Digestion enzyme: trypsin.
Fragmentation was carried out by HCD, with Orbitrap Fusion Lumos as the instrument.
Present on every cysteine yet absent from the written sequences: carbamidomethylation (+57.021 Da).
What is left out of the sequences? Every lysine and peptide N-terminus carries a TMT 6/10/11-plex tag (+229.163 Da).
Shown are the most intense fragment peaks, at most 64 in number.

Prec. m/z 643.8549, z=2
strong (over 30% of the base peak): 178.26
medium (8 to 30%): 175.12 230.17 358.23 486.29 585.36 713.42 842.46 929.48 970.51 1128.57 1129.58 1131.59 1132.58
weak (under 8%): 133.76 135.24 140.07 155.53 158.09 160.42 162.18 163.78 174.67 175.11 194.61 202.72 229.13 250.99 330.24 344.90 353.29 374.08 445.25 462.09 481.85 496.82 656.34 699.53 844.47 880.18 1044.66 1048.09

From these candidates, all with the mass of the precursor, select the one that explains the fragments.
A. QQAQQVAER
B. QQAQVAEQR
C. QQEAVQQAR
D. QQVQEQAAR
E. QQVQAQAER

Answer: D

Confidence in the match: 0.99
Labelled peaks:
y1-NH3	158.09
y1	175.12
y2-NH3	229.13
cleaved tag	230.17
a1	330.24
b1	358.23
y4	445.25
b2	486.29
b3	585.36
b4	713.42
b5	842.46
y8	929.48
b6	970.51